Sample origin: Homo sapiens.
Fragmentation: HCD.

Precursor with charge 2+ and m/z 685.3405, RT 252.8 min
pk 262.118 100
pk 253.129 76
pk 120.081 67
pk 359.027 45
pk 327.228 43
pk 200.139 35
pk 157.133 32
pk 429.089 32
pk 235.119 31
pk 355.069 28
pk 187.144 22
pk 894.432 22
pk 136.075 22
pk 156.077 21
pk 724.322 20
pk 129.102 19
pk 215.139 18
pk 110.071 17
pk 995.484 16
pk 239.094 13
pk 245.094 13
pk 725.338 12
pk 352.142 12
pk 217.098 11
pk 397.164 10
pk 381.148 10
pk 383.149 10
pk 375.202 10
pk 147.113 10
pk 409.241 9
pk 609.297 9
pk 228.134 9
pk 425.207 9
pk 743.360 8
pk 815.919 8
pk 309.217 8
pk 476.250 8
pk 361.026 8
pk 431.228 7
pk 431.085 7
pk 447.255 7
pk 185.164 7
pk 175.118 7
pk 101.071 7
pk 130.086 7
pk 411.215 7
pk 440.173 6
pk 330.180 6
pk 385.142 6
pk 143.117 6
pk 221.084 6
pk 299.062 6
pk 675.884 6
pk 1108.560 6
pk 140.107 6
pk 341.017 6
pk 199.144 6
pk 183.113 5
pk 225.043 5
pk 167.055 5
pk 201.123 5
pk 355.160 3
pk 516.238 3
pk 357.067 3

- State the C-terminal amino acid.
  Histidine, i.e. H.

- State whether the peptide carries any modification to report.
  Yes, the peptide bears deamidation on N7.

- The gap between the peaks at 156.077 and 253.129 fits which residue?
  The step is 97.052; proline (P) has residue mass 97.053 and matches it.

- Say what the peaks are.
  156.08: y1
253.13: y2
609.30: y5
724.32: y6
894.43: y8
995.48: y9
1108.56: y10
262.12: b2
375.20: b3
476.25: b4
235.12: y2-H2O
245.09: b2-NH3
101.07: imm Q
110.07: imm H
120.08: imm F

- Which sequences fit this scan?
  FNLTGLN(deam)EQVPH (confidence 0.95)